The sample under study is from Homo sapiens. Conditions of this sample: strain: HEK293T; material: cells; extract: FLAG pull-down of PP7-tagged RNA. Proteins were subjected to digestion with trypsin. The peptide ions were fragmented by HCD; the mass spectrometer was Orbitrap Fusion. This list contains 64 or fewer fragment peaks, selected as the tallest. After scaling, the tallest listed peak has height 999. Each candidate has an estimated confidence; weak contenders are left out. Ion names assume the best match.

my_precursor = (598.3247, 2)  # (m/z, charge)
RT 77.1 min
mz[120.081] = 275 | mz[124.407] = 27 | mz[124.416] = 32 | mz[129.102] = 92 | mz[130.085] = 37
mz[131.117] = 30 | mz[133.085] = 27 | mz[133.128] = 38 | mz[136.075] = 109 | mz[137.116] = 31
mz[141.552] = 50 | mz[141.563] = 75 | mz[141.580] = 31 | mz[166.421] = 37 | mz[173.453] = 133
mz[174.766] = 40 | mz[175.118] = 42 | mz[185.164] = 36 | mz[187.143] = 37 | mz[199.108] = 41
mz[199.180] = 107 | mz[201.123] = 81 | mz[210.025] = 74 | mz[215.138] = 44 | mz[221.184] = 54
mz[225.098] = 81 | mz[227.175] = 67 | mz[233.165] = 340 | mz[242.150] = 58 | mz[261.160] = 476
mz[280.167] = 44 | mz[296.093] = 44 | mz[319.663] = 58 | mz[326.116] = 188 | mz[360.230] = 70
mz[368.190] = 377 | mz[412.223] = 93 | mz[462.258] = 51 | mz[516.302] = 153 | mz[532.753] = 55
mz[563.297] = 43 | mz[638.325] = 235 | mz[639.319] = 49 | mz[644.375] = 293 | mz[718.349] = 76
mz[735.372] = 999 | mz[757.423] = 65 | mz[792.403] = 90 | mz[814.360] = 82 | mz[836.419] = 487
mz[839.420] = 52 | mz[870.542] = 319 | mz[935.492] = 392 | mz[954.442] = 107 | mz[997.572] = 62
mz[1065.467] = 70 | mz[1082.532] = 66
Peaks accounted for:
immonium F 120.081
int TP 199.108
int VT 201.123
a2 233.165
b2 261.160
y6²⁺ 319.663
b3 360.230
y7²⁺ 368.190
y4 412.223
y6 638.325
y7-NH3 718.349
y7 735.372
y8 836.419
y9 935.492
Peptide: LFVTPPEGSSR(+6.02), 0.99
Modified residues: a heavy SILAC label on R11
Calculated mass: 1194.6340 Da
From protein: Ensconsin (MAP7, Q14244)
Position in protein: 274-284
Precursor neutral mass: 1194.635 Da
Residues the ladder does not order: L1-F2, P6-E7, G8-R11